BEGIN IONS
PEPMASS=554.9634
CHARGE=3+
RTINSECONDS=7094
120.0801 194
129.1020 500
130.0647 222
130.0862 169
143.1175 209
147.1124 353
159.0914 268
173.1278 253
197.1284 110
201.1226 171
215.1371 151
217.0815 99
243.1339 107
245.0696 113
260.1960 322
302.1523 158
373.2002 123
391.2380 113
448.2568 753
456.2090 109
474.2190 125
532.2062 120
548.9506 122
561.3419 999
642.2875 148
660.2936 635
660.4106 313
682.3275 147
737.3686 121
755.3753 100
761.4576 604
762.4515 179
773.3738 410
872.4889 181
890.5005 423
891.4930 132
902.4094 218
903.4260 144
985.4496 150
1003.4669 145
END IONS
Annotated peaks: y1 at 147.1124, y2 at 260.1960, y3 at 391.2380, y4 at 448.2568, y5 at 561.3419, y6 at 660.4106, y7 at 761.4576, y8 at 890.5005, b4 at 474.2190, b5 at 660.2936, b6 at 773.3738, b8 at 1003.4669, y1-18 at 129.1020, y1-17 at 130.0862, y8-18 at 872.4889, b4-18 at 456.2090, b5-18 at 642.2875, b6-18 at 755.3753, internal-TV-28 at 173.1278, internal-TV at 201.1226, internal-LE-28 at 215.1371, internal-TD at 217.0815, internal-LE at 243.1339, internal-LGM at 302.1523, internal-TDEW at 532.2062, immonium W at 159.0914
Best hit: KTDEWLETVLGMLK, 0.99
Intensity explained: 78%
Backbone bonds with an ion: 10 of 13
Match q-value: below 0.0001
Neutral mass: 1661.868 Da

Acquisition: The sample material stems from Bacillus atrophaeus ATCC 9372. Spore proteins briefly migrated on SDS-PAGE, excised as a single band, trypsin digested, and analysed by LC-MS/MS on a Q Exactive HF. Experimental condition: strain: ATCC 9372; material: spores; extract: SDS-PAGE single band, trypsin digest. Protein digestion was performed with trypsin. Data acquired on Q Exactive HF.